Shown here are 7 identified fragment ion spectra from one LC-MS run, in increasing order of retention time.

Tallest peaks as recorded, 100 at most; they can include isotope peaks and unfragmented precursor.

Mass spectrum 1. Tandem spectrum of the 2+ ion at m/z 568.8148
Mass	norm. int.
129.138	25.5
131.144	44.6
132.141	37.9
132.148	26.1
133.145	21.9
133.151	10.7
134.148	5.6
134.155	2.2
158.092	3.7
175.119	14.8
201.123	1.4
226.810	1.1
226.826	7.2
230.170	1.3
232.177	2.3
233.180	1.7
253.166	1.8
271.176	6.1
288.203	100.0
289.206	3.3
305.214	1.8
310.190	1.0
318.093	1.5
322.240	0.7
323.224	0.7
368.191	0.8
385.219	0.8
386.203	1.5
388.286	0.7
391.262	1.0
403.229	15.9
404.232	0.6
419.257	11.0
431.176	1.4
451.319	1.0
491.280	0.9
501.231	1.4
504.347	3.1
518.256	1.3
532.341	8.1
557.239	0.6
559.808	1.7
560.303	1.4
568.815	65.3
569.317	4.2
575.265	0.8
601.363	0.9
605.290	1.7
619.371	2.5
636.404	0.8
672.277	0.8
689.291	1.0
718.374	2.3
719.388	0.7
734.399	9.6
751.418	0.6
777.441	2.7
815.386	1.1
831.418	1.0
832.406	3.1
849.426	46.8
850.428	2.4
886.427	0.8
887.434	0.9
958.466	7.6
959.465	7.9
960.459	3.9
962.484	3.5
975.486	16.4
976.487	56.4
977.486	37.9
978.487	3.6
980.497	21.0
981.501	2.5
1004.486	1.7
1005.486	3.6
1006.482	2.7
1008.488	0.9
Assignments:
175.119: y1 +R
288.203: y2 +L
403.229: y3 +D
518.256: y4 +D
605.290: y5 +S
718.374: y6 +I
419.257: b1 +[+304.2071]-N
532.341: b2 +I
619.371: b3 +S
734.399: b4 +D
849.426: b5 +D
158.092: y1-NH3
271.176: y2-NH3
385.219: y3-H2O
386.203: y3-NH3
501.231: y4-NH3
601.363: b3-H2O
831.418: b5-H2O
832.406: b5-NH3
391.262: a1
504.347: a2
559.808: p-H2O(2+)
568.815: p(2+)
201.123: int(IS)
318.093: int(SDD)
431.176: int(ISDD)
305.214: whole tag
129.138: reporter
131.144: reporter
132.141: reporter
132.148: reporter
133.145: reporter
133.151: reporter
134.148: reporter
134.155: reporter
289.206: y2 M+1
404.232: y3 M+1
569.317: p(2+) M+1
850.428: b5 M+1
Best hit: [+304.2071]-NISDDLR (99%)

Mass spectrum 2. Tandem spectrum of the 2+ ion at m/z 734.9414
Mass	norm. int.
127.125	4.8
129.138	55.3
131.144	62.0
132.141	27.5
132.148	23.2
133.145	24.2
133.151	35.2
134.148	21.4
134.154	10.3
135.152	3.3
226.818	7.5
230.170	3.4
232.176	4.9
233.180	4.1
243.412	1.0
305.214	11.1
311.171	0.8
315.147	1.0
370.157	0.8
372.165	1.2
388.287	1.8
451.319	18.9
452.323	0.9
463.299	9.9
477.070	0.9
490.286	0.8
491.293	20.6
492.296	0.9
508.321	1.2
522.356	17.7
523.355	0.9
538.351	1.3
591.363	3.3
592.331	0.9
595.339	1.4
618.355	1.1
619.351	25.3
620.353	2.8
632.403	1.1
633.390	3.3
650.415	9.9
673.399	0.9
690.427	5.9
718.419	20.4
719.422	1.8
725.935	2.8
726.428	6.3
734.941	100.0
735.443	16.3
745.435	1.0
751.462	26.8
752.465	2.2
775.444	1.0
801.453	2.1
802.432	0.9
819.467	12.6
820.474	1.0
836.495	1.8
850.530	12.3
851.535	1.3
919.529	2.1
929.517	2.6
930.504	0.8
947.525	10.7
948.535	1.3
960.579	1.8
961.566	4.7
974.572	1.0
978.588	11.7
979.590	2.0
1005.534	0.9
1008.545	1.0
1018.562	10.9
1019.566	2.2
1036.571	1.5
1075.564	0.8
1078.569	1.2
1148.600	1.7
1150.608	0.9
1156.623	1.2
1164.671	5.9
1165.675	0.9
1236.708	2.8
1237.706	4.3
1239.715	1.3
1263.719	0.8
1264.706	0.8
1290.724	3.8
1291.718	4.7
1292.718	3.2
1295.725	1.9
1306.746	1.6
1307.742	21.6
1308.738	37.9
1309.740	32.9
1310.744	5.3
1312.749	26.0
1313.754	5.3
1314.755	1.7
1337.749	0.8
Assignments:
451.319: y1 +K[+304.2071]
522.356: y2 +A
650.415: y3 +Q
751.462: y4 +T
850.530: y5 +V
978.588: y6 +Q
491.293: b1 +[+304.2071]-W
619.351: b2 +Q
718.419: b3 +V
819.467: b4 +T
947.525: b5 +Q
1018.562: b6 +A
632.403: y3-H2O
633.390: y3-NH3
960.579: y6-H2O
961.566: y6-NH3
801.453: b4-H2O
929.517: b5-H2O
930.504: b5-NH3
463.299: a1
690.427: a3
919.529: a5
725.935: p-H2O(2+)
726.428: p-NH3(2+)
734.941: p(2+)
305.214: whole tag
127.125: reporter
129.138: reporter
131.144: reporter
132.141: reporter
132.148: reporter
133.145: reporter
133.151: reporter
134.148: reporter
134.154: reporter
135.152: reporter
452.323: y1 M+1
492.296: b1 M+1
523.355: y2 M+1
620.353: b2 M+1
719.422: b3 M+1
735.443: p(2+) M+1
752.465: y4 M+1
820.474: b4 M+1
851.535: y5 M+1
948.535: b5 M+1
979.590: y6 M+1
1019.566: b6 M+1
Best hit: [+304.2071]-WQVTQAK[+304.2071] (99%)

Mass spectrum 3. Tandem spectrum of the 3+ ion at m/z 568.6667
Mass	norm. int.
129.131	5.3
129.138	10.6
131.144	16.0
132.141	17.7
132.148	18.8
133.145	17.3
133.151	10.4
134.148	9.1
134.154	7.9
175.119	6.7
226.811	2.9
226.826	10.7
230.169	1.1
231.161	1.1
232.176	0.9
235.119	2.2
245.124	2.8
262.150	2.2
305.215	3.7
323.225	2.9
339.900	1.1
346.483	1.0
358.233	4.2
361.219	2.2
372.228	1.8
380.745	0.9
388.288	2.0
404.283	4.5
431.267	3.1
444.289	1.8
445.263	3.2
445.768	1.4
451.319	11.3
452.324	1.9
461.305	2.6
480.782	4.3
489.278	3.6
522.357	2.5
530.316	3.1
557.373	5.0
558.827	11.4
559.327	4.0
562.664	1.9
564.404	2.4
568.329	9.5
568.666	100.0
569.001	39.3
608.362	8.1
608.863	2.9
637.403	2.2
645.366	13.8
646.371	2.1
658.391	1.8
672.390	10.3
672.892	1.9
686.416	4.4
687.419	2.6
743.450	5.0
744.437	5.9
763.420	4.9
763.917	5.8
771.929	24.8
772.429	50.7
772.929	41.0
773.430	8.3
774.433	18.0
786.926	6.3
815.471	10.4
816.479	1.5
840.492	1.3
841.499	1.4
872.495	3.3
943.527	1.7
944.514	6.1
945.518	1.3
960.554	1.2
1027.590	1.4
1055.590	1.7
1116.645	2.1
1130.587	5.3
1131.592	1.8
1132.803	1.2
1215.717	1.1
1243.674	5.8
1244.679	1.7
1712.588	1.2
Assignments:
175.119: y1 +R
262.150: y2 +S
361.219: y3 +V
489.278: y4 +Q
645.366: y6 +GV
744.437: y7 +V
815.471: y8 +A
944.514: y9 +E
1130.587: y10 +W
1243.674: y11 +L
231.161: b1(2+) +[+304.2071]-R
380.745: b3(2+) +LW
445.263: b4(2+) +E
960.554: b5 +A
480.782: b5(2+)
530.316: b6(2+) +V
1116.645: b7 +G
558.827: b7(2+)
1215.717: b8 +V
608.362: b8(2+)
672.390: b9(2+) +Q
245.124: y2-NH3
557.373: b2-NH3
743.450: b3-NH3
372.228: b3-NH3(2+)
872.495: b4-NH3
943.527: b5-NH3
562.664: p-H2O(3+)
568.666: p(3+)
305.215: whole tag
129.131: reporter
129.138: reporter
131.144: reporter
132.141: reporter
132.148: reporter
133.145: reporter
133.151: reporter
134.148: reporter
134.154: reporter
445.768: b4(2+) M+1
559.327: b7(2+) M+1
569.001: p(3+) M+1
608.863: b8(2+) M+1
646.371: y6 M+1
672.892: b9(2+) M+1
816.479: y8 M+1
945.518: y9 M+1
1131.592: y10 M+1
1244.679: y11 M+1
Best hit: [+304.2071]-RLWEAVGVQVSR (99%)

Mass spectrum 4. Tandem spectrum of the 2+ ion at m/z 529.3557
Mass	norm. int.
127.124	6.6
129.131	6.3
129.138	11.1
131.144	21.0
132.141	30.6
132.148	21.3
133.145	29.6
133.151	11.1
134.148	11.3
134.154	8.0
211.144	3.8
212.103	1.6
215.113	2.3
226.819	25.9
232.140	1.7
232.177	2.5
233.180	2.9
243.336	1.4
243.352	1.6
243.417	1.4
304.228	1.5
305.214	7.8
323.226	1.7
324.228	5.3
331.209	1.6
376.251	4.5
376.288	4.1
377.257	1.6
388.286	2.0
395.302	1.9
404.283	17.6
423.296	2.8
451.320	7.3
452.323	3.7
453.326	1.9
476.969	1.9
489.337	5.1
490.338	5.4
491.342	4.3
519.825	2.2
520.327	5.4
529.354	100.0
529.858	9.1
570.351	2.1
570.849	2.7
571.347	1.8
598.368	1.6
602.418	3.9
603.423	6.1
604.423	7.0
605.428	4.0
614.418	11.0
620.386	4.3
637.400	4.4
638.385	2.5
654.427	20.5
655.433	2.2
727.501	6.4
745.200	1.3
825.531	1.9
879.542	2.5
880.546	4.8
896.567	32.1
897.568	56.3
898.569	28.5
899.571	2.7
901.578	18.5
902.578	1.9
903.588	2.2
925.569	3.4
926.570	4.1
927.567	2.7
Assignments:
232.140: y2 +GR
331.209: y3 +V
654.427: y6 +PLI
404.283: b1 +[+304.2071]-V
614.418: b3 +PL
727.501: b4 +I
215.113: y2-NH3
637.400: y6-NH3
376.288: a1
529.354: p(2+)
324.228: int(PLI)
423.296: int(PLIV)
305.214: whole tag
127.124: reporter
129.131: reporter
129.138: reporter
131.144: reporter
132.141: reporter
132.148: reporter
133.145: reporter
133.151: reporter
134.148: reporter
134.154: reporter
529.858: p(2+) M+1
655.433: y6 M+1
Best hit: [+304.2071]-VPLIVGR (85%); else another sequence or form (15%)

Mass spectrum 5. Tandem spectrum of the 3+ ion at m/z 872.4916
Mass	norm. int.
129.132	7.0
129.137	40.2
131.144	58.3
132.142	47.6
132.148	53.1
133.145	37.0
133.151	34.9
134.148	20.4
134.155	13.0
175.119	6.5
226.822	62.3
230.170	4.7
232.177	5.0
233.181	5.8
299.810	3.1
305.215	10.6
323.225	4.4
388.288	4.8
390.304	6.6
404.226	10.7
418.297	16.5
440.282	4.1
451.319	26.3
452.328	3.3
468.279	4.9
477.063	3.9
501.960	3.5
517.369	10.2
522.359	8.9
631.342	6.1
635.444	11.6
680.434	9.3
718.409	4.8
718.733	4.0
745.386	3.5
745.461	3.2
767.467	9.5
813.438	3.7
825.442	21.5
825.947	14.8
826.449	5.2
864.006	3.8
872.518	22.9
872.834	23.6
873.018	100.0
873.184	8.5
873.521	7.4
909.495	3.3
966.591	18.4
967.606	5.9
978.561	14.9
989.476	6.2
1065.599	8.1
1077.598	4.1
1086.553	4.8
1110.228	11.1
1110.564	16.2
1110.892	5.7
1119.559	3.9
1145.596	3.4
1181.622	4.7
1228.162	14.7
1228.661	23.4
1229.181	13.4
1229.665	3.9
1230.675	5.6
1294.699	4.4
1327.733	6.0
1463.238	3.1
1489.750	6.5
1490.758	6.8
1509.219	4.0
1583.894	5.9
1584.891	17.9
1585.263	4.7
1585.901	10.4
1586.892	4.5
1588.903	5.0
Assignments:
451.319: y1 +K[+304.2071]
522.359: y2 +A
635.444: y3 +L
966.591: y6 +PAY
468.279: b1 +[+304.2071]-Y
631.342: b2 +Y
989.476: b5 +WGD
825.442: b8(2+) +IK[+304.2071]D
909.495: b10(2+) +PA
1065.599: y13-H2O(2+)
440.282: a1
305.215: whole tag
129.132: reporter
129.137: reporter
131.144: reporter
132.142: reporter
132.148: reporter
133.145: reporter
133.151: reporter
134.148: reporter
134.155: reporter
825.947: b8(2+) M+1
826.449: b8(2+) M+2
Best hit: [+304.2071]-YYWGDIK[+304.2071]DPAYLAK[+304.2071] (99%)

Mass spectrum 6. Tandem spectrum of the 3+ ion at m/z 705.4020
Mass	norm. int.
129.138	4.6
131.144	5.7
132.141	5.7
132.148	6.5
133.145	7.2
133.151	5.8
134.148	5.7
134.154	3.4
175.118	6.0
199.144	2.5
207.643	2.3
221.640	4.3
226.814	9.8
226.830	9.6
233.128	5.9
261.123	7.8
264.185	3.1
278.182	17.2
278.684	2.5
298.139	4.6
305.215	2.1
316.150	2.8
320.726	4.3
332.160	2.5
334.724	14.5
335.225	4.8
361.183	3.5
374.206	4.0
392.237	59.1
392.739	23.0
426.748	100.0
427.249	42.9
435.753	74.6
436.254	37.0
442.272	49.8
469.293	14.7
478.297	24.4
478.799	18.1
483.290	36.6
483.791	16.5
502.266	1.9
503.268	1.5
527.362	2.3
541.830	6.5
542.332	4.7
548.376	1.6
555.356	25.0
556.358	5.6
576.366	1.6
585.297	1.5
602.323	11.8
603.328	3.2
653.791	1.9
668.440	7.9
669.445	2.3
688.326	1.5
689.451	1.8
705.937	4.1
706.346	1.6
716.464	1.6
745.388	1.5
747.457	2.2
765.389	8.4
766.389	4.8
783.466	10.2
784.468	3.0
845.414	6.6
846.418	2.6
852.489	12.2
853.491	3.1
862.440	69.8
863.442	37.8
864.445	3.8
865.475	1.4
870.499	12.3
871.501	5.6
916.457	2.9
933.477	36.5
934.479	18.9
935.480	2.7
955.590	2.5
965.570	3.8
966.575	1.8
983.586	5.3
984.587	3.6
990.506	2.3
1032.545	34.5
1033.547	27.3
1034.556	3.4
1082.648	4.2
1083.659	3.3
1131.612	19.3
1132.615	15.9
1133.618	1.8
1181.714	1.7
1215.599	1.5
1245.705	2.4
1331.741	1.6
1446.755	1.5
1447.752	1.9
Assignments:
175.118: y1 +R
361.183: y3 +GE
602.323: y5 +LQ
765.389: y6 +Y
862.440: y7 +P
933.477: y8 +A
1032.545: y9 +V
1131.612: y10 +V
1446.755: y13 +DSI
442.272: b1 +[+304.2071]-H
221.640: b1(2+)
555.356: b2 +I
278.182: b2(2+)
668.440: b3 +L
334.724: b3(2+)
783.466: b4 +D
392.237: b4(2+)
870.499: b5 +S
435.753: b5(2+)
983.586: b6 +I
1082.648: b7 +V
541.830: b7(2+)
1181.714: b8 +V
585.297: y5-NH3
845.414: y7-NH3
916.457: y8-NH3
852.489: b5-H2O
426.748: b5-H2O(2+)
965.570: b6-H2O
483.290: b6-H2O(2+)
527.362: a2
955.590: a6
199.144: int(VV)
233.128: int(PY-CO)
261.123: int(PY)
298.139: int(LDS-H2O)
316.150: int(LDS)
332.160: int(APY)
374.206: int(PYL)
502.266: int(PYLQ)
688.326: int(PYLQGE)
305.215: whole tag
129.138: reporter
131.144: reporter
132.141: reporter
132.148: reporter
133.145: reporter
133.151: reporter
134.148: reporter
134.154: reporter
278.684: b2(2+) M+1
335.225: b3(2+) M+1
392.739: b4(2+) M+1
427.249: b5-H2O(2+) M+1
436.254: b5(2+) M+1
483.791: b6-H2O(2+) M+1
542.332: b7(2+) M+1
556.358: b2 M+1
603.328: y5 M+1
669.445: b3 M+1
766.389: y6 M+1
784.468: b4 M+1
846.418: y7-NH3 M+1
853.491: b5-H2O M+1
863.442: y7 M+1
864.445: y7 M+2
871.501: b5 M+1
934.479: y8 M+1
935.480: y8 M+2
966.575: b6-H2O M+1
984.587: b6 M+1
1033.547: y9 M+1
1034.556: y9 M+2
1083.659: b7 M+1
1132.615: y10 M+1
1133.618: y10 M+2
1447.752: y13 M+1
Best hit: [+304.2071]-HILDSIVVAPYLQGER (99%)

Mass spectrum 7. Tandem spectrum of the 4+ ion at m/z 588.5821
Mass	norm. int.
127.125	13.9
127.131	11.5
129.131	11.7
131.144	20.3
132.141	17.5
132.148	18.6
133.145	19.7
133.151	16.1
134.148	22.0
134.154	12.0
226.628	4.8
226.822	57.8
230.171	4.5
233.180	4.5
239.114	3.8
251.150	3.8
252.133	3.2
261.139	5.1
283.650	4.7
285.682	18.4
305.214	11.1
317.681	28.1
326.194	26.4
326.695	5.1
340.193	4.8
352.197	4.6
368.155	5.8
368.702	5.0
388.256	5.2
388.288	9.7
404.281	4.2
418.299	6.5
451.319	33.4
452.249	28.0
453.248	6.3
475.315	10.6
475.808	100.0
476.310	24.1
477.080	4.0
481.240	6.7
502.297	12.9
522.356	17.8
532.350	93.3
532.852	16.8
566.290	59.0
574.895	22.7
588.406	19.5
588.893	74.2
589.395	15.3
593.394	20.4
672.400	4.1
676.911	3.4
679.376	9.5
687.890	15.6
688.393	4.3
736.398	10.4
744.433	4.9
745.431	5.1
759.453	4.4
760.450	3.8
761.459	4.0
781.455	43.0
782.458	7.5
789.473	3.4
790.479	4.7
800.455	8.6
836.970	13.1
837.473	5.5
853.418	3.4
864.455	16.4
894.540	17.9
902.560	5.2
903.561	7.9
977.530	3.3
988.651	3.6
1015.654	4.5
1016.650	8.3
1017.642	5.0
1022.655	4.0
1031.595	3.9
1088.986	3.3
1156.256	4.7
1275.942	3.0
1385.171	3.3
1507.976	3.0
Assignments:
451.319: y1 +K[+304.2071]
522.356: y2 +A
593.394: y3 +A
781.455: y5 +GM
894.540: y6 +L
1031.595: y7 +H
687.890: y10(2+) +LET
744.433: y11(2+) +I
836.970: y13(2+) +GQ
452.249: b1 +[+304.2071]-M[+15.9949]
566.290: b2 +N
679.376: b3 +I
736.398: b4 +G
864.455: b5 +Q
502.297: b2-CH4SO
672.400: b4-CH4SO
800.455: b5-CH4SO
352.197: int(THL)
368.155: int(ETH)
481.240: int(LETH)
305.214: whole tag
127.125: reporter
127.131: reporter
129.131: reporter
131.144: reporter
132.141: reporter
132.148: reporter
133.145: reporter
133.151: reporter
134.148: reporter
134.154: reporter
453.248: b1 M+1
688.393: y10(2+) M+1
782.458: y5 M+1
837.473: y13(2+) M+1
Best hit: [+304.2071]-M[+15.9949]NIGQILETHLGMAAK[+304.2071] (99%)

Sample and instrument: The peptides come from proteins digested with trypsin. Spectrometer: Orbitrap Fusion Lumos.